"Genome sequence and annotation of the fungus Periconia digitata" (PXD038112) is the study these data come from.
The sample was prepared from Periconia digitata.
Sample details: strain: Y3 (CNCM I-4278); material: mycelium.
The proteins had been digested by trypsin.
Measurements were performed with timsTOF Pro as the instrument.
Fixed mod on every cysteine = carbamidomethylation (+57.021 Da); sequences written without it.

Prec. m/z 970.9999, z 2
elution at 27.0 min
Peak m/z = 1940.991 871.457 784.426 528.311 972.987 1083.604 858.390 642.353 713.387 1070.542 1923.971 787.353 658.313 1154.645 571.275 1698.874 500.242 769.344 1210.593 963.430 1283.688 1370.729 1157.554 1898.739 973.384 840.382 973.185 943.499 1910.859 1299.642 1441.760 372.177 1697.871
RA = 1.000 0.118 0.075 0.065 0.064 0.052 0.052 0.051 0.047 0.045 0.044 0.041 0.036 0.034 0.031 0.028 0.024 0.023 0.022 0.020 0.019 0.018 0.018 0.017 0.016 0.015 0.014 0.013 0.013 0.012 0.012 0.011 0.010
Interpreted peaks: 528.311: y5, 642.353: y6 +N, 713.387: y7 +A, 784.426: y8 +A, 871.457: y9 +S, 1083.604: y11 +IV, 1154.645: y12 +A, 1283.688: y13 +E, 1370.729: y14 +S, 1441.760: y15 +A, 1697.871: y17 +QQ, 500.242: b5, 571.275: b6 +A, 658.313: b7 +S, 787.353: b8 +E, 858.390: b9 +A, 1070.542: b11 +IV, 1299.642: b14 +SAA, 769.344: b8-H2O, 840.382: b9-H2O, 1210.593: b13-H2O, 1940.991: p
Candidates, best first:
1. TAAQQASEAIVSAANPNAVK	confident, 99%
Matched intensity: 88%
Bonds covered: 11 of 19
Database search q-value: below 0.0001
Taxon: Periconia digitata
Order not fixed by the main ion series: T1-A3, I10-V11, P16-K20